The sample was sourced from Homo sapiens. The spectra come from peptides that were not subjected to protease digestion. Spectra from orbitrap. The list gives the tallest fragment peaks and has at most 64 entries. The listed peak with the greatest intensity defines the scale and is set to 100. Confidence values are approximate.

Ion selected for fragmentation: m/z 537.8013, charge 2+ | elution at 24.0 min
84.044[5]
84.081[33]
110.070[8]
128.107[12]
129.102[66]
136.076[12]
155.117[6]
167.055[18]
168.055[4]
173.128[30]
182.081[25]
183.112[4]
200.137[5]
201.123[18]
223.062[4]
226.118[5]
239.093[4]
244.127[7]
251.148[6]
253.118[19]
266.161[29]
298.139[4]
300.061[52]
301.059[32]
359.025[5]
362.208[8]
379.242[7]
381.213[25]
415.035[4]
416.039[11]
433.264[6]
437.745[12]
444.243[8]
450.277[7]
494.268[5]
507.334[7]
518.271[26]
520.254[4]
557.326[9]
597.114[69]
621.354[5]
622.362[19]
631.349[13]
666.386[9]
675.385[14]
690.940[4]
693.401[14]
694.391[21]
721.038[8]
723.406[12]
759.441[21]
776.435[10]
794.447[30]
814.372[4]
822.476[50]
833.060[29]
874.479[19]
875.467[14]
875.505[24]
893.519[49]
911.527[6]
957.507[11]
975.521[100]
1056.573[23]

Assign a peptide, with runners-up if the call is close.
VTDKIHKAY, firm, 99%

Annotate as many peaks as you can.
K-NH3 immonium 84.081; H immonium 110.070; Y immonium 136.076; a2 173.128; y1 182.081; b2-H2O 183.112; int(KA) 200.137; b2 201.123; int(DK) 244.127; int(IH) 251.148; y2 253.118; int(HK) 266.161; b3-H2O 298.139; int(KIH) 379.242; y3 381.213; y7^2 437.745; b4 444.243; int(IHKA) 450.277; int(DKIH) 494.268; y4 518.271; b5 557.326; y5 631.349; b6 694.391; y6 759.441; b7 822.476; y7 874.479; b8-H2O 875.505; b8 893.519; y8-H2O 957.507; y8 975.521

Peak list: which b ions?
b2, b4, b5, b6, b7 and b8.

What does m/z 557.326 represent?
The peak at m/z 557.326 comes from b5, that is, the first 5 residues (VTDKI), charge 1+.